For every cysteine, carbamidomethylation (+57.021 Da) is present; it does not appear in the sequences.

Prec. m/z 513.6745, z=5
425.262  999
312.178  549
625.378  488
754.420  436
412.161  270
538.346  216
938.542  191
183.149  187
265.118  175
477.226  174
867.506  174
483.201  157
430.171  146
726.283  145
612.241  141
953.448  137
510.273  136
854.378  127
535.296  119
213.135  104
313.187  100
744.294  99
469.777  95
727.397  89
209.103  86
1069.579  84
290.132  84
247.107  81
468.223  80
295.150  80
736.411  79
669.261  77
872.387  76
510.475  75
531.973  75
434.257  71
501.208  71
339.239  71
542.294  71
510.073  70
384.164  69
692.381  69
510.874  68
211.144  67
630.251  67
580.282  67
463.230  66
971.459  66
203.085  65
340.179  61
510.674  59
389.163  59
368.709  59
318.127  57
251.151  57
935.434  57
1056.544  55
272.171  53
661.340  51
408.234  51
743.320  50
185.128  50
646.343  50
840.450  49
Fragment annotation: 312.178 y2, 425.262 y3, 213.135 y3²⁺, 538.346 y4, 625.378 y5, 754.420 y6, 867.506 y7, 434.257 y7²⁺, 938.542 y8, 469.777 y8²⁺, 1069.579 y9, 535.296 y9²⁺, 692.381 y11²⁺, 531.973 y13³⁺, 430.171 b3, 501.208 b4, 630.251 b5, 744.294 b7, 872.387 b8, 971.459 b9, 295.150 y2-NH3, 408.234 y3-NH3, 736.411 y6-H2O, 368.709 y6-H2O²⁺, 412.161 b3-H2O, 483.201 b4-H2O, 612.241 b5-H2O, 669.261 b6-H2O, 726.283 b7-H2O, 854.378 b8-H2O, 953.448 b9-H2O, 477.226 b9-H2O²⁺, 646.343 b12-H2O²⁺, 265.118 a2, 510.073 p-H2O⁵⁺, 510.273 p-NH3⁵⁺, 183.149 internal PI-CO, 185.128 internal AL, 203.085 internal MA, 209.103 internal HA, 211.144 internal PI, 251.151 internal LH, 290.132 internal WM-CO, 318.127 internal WM, 339.239 internal PIK, 389.163 internal WMA, 727.397 internal PIKWMA, 510.475 p-NH3⁵⁺+i, 510.674 p-NH3⁵⁺+2i, 510.874 p-NH3⁵⁺+3i
First choice: EYHAEGGKVPIKWMALESILHR
Chance of being right: 0.99
Modifications: none
Precursor error: -0.3 ppm
Matched intensity: 89%
Backbone bonds with an ion: 15 of 21
Taxon: Homo sapiens
Precursor neutral mass: 2563.336 Da

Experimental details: Sample source (organism): Homo sapiens. Sample details: material: cells; treatment: EGF; extract: EGFR immunoprecipitate; method: AP-MS, Q Exactive. Peptides were generated by digestion with trypsin. Fragmentation was carried out by HCD.